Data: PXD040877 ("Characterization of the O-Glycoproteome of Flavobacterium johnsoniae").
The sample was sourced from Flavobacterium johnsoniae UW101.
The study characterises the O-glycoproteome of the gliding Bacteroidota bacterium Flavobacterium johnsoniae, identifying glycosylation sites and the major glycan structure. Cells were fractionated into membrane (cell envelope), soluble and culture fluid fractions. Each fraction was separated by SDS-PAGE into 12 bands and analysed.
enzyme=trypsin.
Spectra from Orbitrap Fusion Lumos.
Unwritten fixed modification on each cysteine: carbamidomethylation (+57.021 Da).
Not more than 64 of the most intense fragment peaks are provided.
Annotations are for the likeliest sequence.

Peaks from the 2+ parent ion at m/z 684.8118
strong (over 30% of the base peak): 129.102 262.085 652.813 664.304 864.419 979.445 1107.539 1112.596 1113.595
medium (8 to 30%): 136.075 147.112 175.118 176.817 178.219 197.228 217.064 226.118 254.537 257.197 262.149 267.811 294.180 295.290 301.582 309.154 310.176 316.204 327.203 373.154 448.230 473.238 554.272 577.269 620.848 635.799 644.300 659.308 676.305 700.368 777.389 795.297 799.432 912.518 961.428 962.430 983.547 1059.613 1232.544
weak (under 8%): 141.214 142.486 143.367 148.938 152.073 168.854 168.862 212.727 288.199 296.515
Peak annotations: 175.118 -> y1, 262.149 -> y2, 448.230 -> y3, 577.269 -> y4, 664.304 -> y5, 777.389 -> y6, 864.419 -> y7, 979.445 -> y8, 1107.539 -> y9, 554.272 -> y9++, 262.085 -> b2, 961.428 -> y8-H2O, 373.154 -> b3-NH3, 652.813 -> parent-CH4SO++, 676.305 -> parent-NH3++, 962.430 -> y8-H2O iso1
Candidates:
1. M[Oxidation]NKDSISEWSR, probability 99%
PTMs: oxidation on M1 | Calculated mass: 1367.6140 Da | Error: -3.6 ppm | Share of listed intensity explained: 47% | Bonds covered: 9 of 10 | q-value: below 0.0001 | Source protein: DUF2911 domain-containing protein (Fjoh_2778, A5FG64) | Protein positions: 270-280 | Species: Flavobacterium johnsoniae | Observed mass: 1367.609 Da